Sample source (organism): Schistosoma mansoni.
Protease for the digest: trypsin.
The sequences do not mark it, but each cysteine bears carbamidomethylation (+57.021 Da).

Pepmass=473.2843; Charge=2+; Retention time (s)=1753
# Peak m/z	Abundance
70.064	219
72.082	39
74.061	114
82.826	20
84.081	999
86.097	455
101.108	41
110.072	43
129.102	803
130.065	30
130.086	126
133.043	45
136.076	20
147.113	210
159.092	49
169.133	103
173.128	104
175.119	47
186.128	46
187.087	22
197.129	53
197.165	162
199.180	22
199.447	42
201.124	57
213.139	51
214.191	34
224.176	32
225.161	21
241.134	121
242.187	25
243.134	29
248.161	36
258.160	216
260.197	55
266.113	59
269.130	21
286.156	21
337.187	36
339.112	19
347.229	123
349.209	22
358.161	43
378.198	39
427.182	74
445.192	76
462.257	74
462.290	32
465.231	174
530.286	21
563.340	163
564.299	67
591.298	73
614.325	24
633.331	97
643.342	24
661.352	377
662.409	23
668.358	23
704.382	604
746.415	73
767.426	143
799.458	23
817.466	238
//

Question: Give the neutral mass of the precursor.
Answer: It comes to 944.554 Da, via (m/z − 1.00728) × 2.

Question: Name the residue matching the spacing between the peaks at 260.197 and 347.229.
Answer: Peak-to-peak difference 87.032; matches serine (S), residue mass 87.032.

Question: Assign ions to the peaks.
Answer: y1 +K 147.113, y2 +L 260.197, y3 +S 347.229, y4 +D 462.257, y5 +E 591.298, y6 +L 704.382, y7 +I 817.466, b2 +KI 242.187, b7 799.458, y1-H2O 129.102, y1-NH3 130.086, b2-H2O 224.176, b2-NH3 225.161, b6-H2O 668.358, a1 101.108, a2 214.191, internal LED 358.161, internal LEDS 445.192, imm K-NH3 84.081, imm L/I 86.097

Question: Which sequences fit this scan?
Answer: KILEDSLK (confidence 0.99)
Probably co-isolated: WVPVSSGSK [z=2] - b2 286.156, y4 378.198, y5 465.231, y6 564.299, y7 661.352